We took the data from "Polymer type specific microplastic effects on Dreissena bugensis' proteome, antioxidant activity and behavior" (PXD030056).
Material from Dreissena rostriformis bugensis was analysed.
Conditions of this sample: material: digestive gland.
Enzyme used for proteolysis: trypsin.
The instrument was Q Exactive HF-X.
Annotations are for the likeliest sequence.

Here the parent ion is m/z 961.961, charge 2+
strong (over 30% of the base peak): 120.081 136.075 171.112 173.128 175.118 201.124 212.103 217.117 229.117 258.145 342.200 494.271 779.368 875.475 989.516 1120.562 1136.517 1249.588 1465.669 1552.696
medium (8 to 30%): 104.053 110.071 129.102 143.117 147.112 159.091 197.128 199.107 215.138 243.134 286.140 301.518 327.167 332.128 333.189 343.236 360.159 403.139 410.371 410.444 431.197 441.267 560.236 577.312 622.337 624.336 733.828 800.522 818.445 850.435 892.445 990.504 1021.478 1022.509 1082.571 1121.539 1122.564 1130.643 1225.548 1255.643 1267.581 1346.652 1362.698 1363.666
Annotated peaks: 175.12 [y1 +R]; 333.19 [y3 +GT]; 577.31 [y5 +ML]; 779.37 [y7 +SD]; 892.45 [y8 +I]; 1021.48 [y9 +E]; 1136.52 [y10 +D]; 1267.58 [y11 +M]; 1465.67 [y13 +PT]; 1552.70 [y14 +S]; 201.12 [b2 +SI]; 258.15 [b3 +G]; 173.13 [a2]; 286.14 [int SPT]; 104.05 [M immonium]
Plausible peptides:
- SIGISPTMDEISDMLGTR - 99%
PTMs: none
Chemical formula: C79H135N21O30S2
Matched intensity: 32%
Bonds covered: 12 of 17
Source protein: EF-hand domain-containing protein (DPMN_095713, A0A9D4L7Y8)
Probable co-eluting peptide: DIMAEIEMNGPVQATFR (2+, m/z 961.46): 229.12 [b2]; 360.16 [b3]; 431.20 [b4]; 494.27 [y4]; 560.24 [b5]; 818.45 [y7]; 875.48 [y8]; 989.52 [y9]; 1120.56 [y10]